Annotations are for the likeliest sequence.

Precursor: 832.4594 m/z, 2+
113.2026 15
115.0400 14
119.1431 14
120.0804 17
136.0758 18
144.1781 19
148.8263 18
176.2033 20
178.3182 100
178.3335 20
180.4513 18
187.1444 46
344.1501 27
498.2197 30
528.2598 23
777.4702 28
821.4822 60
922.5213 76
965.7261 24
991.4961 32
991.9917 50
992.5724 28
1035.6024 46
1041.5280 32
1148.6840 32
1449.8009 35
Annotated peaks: 821.4822 y7, 922.5213 y8 +T, 1035.6024 y9 +L, 1148.6840 y10 +L, 1449.8009 y13 +GDE, 1041.5280 b10, 498.2197 b5-H2O, 187.1444 a2, 136.0758 imm(Y)
Putative IDs:
1. TLGDELLTPTTLYVK (strong, 90%)
Mods: none
Neutral mass: 1662.904 Da

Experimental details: The study's record names Yarrowia lipolytica and Rhodotorula toruloides. Experimental condition: strain: IFO0880; material: cells; method: label-free data-dependent acquisition, Orbitrap Fusion Lumos. Digestion enzyme: trypsin. The experiment used HCD for fragmentation.